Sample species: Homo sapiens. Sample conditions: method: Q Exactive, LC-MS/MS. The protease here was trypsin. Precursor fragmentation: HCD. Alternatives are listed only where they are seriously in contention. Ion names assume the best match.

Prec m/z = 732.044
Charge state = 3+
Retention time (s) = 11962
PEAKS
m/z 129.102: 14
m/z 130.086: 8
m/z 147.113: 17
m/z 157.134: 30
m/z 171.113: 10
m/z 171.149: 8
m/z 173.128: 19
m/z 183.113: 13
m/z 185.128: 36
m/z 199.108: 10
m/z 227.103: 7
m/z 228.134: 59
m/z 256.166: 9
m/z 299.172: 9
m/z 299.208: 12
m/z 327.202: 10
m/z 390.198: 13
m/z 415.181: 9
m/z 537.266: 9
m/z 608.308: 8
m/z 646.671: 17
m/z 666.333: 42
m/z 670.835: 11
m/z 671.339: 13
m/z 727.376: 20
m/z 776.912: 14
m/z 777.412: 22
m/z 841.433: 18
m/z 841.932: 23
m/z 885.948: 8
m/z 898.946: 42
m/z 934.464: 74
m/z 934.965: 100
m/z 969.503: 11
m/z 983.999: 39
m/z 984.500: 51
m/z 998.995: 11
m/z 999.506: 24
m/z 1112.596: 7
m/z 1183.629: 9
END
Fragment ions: 129.102 y1-H2O; 130.086 y1-NH3; 147.113 y1; 228.134 b3; 256.166 GVV internal; 299.208 a4; 327.202 b4; 390.198 y4; 415.181 VADE internal; 537.266 y5; 608.308 y6; 670.835 y13++; 671.339 y13++ isotope; 727.376 y14++; 776.912 y15++; 777.412 y15++ isotope; 841.433 y16++; 841.932 y16++ isotope; 898.946 y17++; 934.464 y18++; 934.965 y18++ isotope; 983.999 y19++; 984.500 y19++ isotope
Candidate: AGVVADEVISSMRTVAAFGGEK
How sure: 0.99
Mods: none; Molecular formula: C94H156N26O32S; Bond coverage: 11 of 21; Protein match: Bile salt export pump (ABCB11, O95342); Precursor neutral mass: 2193.110 Da